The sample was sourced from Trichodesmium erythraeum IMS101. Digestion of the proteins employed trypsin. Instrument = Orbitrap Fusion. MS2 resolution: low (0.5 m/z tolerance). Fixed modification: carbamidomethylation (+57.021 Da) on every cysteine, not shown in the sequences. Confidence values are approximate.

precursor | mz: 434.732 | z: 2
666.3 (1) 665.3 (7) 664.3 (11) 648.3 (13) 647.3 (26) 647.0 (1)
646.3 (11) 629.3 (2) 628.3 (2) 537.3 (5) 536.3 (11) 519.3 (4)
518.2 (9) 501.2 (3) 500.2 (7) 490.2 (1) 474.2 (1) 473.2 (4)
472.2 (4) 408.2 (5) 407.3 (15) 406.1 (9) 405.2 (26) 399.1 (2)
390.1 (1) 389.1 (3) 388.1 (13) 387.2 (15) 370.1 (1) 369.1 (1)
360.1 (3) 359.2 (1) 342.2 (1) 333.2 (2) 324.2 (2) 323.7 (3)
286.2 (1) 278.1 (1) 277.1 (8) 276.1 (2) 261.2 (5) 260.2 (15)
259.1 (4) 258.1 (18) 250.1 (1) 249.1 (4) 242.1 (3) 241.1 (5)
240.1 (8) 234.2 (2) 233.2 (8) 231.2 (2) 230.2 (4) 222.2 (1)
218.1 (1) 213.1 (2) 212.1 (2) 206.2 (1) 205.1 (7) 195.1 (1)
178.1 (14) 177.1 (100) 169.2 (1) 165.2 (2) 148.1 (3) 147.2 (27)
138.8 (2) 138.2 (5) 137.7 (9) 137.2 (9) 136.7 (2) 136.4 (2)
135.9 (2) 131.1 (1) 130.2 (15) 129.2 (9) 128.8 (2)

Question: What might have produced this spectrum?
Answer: GFQEFIK
Estimated confidence: almost certain, 99%

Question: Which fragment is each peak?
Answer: 177.1 a2; 147.2 y1; 647.3 y5-NH3; 407.3 y3; 260.2 y2; 648.3 y5-NH3 13C; 664.3 y5; 536.3 y4; 646.3 y5-H2O; 129.2 y1-H2O; 205.1 b2; 408.2 y3 13C; 537.3 y4 13C

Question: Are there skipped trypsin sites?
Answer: Zero.

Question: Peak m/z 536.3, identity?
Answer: m/z 536.3 is identified as y4, representing the last 4 residues (EFIK), charge 1+.